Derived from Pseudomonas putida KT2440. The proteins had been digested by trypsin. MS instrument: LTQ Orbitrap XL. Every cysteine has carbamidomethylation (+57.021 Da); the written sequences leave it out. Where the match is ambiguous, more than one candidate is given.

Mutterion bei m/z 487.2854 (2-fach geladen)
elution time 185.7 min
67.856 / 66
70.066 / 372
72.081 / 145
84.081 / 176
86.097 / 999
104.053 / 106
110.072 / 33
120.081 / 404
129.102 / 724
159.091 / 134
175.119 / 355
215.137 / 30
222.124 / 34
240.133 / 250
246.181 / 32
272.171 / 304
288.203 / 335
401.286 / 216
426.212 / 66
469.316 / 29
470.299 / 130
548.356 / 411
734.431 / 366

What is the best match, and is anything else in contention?
(-17.03)-QKWFLLR
Confidence: high

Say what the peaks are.
y1 +R: 175.119
y2 +L: 288.203
y3 +L: 401.286
y4 +F: 548.356
y5 +W: 734.431
b2 +(-17.03)-QK: 240.133
b3 +W: 426.212
b2-H2O: 222.124
imm K-NH3: 84.081
imm L/I: 86.097
imm F: 120.081
imm W: 159.091